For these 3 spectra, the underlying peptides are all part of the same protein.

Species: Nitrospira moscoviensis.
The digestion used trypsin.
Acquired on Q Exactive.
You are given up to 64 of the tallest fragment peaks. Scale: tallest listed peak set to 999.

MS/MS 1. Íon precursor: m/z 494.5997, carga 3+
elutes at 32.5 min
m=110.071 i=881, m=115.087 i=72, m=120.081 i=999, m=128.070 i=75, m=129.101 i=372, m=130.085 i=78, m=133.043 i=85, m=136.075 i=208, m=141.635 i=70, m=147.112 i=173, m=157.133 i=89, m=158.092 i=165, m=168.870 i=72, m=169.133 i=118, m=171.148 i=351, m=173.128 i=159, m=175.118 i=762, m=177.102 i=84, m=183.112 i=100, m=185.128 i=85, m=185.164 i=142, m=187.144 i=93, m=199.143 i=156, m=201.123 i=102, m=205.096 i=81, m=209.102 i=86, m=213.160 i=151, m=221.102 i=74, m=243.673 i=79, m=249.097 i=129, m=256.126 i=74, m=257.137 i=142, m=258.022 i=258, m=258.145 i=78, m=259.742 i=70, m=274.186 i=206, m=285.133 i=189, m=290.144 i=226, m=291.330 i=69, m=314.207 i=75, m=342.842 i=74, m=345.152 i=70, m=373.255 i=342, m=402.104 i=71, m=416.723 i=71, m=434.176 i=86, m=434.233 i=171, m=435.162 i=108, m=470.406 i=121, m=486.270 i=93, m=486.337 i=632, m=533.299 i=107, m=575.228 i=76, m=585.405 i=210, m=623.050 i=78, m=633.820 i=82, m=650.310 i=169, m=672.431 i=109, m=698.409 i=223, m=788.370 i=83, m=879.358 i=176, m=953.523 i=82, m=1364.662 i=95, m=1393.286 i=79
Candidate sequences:
1. VVQHADC(cam)SVLVVR: secure, 99%
Annotation: 175.118 is y1, 274.186 is y2, 373.255 is y3, 486.337 is y4, 243.673 is y4++, 585.405 is y5, 672.431 is y6, 199.143 is b2, 158.092 is y1-NH3, 633.820 is y11-NH3++, 171.148 is a2, 110.071 is imm H, 133.043 is imm C(cam)

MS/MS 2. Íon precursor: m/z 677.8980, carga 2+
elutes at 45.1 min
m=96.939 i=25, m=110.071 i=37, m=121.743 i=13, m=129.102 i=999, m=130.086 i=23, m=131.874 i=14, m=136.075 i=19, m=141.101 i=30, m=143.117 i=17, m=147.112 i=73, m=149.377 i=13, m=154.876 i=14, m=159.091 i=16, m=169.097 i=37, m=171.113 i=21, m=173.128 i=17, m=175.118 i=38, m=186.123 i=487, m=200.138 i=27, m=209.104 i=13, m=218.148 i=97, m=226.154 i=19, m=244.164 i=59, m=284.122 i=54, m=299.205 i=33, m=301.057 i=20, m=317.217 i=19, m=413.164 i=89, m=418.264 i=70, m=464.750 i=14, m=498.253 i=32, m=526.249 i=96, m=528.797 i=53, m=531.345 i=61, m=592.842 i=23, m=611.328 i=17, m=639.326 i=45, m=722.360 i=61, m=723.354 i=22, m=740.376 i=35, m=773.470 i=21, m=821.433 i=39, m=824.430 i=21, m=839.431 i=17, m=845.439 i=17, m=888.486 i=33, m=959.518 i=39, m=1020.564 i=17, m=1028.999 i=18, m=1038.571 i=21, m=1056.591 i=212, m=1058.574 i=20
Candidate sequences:
1. LGKPADEILTVAK: secure, 99%
Annotation: 147.112 is y1, 218.148 is y2, 317.217 is y3, 418.264 is y4, 531.345 is y5, 773.470 is y7, 888.486 is y8, 1056.591 is y10, 528.797 is y10++, 592.842 is y11++, 171.113 is b2, 299.205 is b3, 1038.571 is b10, 129.102 is y1-H2O, 130.086 is y1-NH3, 200.138 is y2-H2O, 1020.564 is b10-H2O, 143.117 is a2, 284.122 is internal-PAD, 413.164 is internal-PADE, 526.249 is internal-PADEI, 639.326 is internal-PADEIL

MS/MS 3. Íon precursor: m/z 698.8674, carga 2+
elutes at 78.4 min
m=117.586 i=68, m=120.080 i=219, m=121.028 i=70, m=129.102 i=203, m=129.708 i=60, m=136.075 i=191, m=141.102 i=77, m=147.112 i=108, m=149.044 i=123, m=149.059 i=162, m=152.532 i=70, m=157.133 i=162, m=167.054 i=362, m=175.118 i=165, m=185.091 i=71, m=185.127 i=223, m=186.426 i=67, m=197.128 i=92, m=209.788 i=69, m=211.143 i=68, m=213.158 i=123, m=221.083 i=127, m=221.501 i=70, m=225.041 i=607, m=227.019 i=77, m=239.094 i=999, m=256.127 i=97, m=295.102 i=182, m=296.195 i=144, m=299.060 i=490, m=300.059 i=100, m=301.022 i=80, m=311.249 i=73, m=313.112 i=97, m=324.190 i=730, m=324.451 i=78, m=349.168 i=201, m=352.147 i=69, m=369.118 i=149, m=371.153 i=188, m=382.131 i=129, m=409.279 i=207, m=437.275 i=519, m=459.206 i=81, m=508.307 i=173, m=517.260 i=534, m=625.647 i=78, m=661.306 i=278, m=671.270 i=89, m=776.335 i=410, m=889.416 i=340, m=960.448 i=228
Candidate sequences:
1. (pyro)-QIVLAIDGSPASDK: secure, 99%
Annotation: 147.112 is y1, 349.168 is y3, 517.260 is y5, 661.306 is y7, 776.335 is y8, 889.416 is y9, 960.448 is y10, 324.190 is b3, 437.275 is b4, 508.307 is b5, 129.102 is y1-H2O, 197.128 is a2, 296.195 is a3, 409.279 is a4, 256.127 is internal-SPA, 371.153 is internal-PASD

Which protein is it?
Putative Universal stress protein UspA (NITMOv2_3819, A0A0K2GH77).

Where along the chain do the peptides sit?
QIVLAIDGSPASDK (154-167), LGKPADEILTVAK (232-244), VVQHADCSVLVVR (273-285).

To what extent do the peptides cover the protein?
In residues: 40 of 285, or 14%.